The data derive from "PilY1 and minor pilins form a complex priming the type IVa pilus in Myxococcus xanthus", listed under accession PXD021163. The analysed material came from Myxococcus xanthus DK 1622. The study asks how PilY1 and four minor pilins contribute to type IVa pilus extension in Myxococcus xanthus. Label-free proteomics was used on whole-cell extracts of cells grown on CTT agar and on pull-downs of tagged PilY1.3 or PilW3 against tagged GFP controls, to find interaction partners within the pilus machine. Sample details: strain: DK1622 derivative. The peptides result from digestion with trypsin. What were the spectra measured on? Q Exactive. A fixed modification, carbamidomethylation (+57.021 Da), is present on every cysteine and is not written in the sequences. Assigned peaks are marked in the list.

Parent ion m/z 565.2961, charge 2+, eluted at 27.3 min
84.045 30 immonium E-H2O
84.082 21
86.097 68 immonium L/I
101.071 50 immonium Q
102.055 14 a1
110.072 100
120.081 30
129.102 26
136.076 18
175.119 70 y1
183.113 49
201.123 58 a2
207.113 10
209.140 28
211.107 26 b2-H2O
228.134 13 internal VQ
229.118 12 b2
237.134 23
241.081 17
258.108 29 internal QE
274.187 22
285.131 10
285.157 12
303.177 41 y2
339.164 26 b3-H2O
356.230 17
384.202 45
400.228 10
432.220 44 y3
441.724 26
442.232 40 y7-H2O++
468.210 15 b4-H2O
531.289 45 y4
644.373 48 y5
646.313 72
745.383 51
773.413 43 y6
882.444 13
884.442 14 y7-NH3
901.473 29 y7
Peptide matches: {"EVQELVEQR": "99%"}
Modified residues: none
Calculated mass: 1128.5775 Da
Precursor mass error: +0.1 ppm
Explained intensity: 54%
Bonds covered: 7 of 8
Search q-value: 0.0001
Organism: Myxococcus xanthus
Residues whose order the peaks leave open: E1-V2